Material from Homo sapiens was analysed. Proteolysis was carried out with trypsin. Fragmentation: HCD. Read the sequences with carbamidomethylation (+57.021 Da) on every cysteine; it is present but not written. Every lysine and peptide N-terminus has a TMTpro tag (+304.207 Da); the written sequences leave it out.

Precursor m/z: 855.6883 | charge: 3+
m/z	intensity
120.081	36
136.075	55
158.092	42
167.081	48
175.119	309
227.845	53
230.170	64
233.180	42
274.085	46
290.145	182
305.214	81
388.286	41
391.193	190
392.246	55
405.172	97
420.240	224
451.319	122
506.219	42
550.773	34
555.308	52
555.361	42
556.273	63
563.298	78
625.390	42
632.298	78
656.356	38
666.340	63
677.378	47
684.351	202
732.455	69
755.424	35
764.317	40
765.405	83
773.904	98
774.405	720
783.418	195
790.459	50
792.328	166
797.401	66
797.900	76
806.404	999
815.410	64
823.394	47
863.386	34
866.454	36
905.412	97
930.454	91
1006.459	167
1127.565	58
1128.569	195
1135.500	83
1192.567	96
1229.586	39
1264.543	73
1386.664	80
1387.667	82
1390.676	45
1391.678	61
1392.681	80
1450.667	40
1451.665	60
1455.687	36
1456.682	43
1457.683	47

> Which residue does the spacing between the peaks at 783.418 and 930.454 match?
The spacing of 147.036 matches methionine (M) with oxidation, whose residue mass is 147.035.

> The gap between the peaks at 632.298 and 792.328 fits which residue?
That is a gap of 160.030, so it matches cysteine (C) with carbamidomethylation (residue mass 160.031).

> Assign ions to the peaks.
175.119 y1 +R | 290.145 y2 +D | 405.172 y3 +D | 632.298 y5 +NI | 792.328 y6 +C | 905.412 y7 +L | 1006.459 y8 +T | 1135.500 y9 +E | 1264.543 y10 +E | 392.246 b1 +S | 555.308 b2 +Y | 684.351 b3 +E | 783.418 b4 +V | 930.454 b5 +M(+15.99) | 158.092 y1-NH3 | 666.340 b3-H2O | 765.405 b4-H2O | 866.454 b5-CH4SO | 656.356 a3 | 755.424 a4 | 136.075 immonium Y | 305.214 cleaved tag

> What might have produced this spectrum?
SYEVM(+15.99)GS(+79.97)M(+15.99)EETLCNIDDR (near certain, 99%)

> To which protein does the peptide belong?
LINE-1 type transposase domain-containing protein 1 (L1TD1, Q5T7N2), residues 167 to 184.

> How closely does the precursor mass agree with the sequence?
Theoretical m/z 855.6887; mass error -0.5 ppm.

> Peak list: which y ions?
y1, y2, y3, y5, y6, y7, y8, y9 and y10.

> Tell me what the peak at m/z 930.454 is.
That's b5 at m/z 930.454, in other words the first 5 residues (SYEVM), charge 1+.